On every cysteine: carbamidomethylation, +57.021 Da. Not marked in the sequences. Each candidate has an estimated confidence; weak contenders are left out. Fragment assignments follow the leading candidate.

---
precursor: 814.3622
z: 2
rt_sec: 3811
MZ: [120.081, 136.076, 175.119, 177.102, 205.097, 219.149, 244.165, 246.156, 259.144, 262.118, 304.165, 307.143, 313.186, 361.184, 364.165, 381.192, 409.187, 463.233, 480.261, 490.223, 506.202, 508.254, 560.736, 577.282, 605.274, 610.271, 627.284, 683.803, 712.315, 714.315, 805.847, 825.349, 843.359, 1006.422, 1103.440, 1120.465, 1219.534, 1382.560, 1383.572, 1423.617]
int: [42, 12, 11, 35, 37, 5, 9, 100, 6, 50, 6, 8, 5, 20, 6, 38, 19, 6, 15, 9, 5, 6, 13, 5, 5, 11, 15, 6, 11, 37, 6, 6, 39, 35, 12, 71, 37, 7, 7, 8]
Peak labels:
ion	m/z
y1 +R	175.119
y2 +A	246.156
y3 +D	361.184
y4 +E	490.223
y5 +H	627.284
y6 +S	714.315
y7 +E	843.359
y8 +Y	1006.422
y9 +N	1120.465
y9^2+	560.736
y10 +V	1219.534
y10^2+	610.271
y11^2+ +F	683.803
y12 +G	1423.617
y12^2+	712.315
b2 +GF	205.097
b3 +G	262.118
b4 +F	409.187
b5 +V	508.254
b12	1382.560
y7-H2O	825.349
y9-NH3	1103.440
b6-NH3	605.274
a2	177.102
a4	381.192
a5	480.261
parent-NH3^2+	805.847
internal GFV	304.165
imm. F	120.081
imm. Y	136.076
b12 M+1	1383.572
Plausible peptides:
1. GFGFVNYESHEDAR [0.99]
Chemical formula: C72H98N20O24
Calculated mass: 1626.7063 Da
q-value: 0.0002
From protein: Polyadenylate-binding protein (A0A0F7SJR2)
Protein's organism: Phaffia rhodozyma
Precursor neutral mass: 1626.710 Da
Order not fixed by the main ion series: G1-F2

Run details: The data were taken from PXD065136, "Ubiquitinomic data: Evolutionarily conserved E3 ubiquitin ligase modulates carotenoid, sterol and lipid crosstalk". The biological material was derived from Phaffia rhodozyma. Conditions of this sample: strain: CBS 6938; genotype: wild type; material: cells; time: 12 h culture; extract: K-ε-GG ubiquitin remnant peptide enrichment. Digestion was done with trypsin. The instrument in this experiment was Q Exactive HF-X; ions were fragmented by HCD.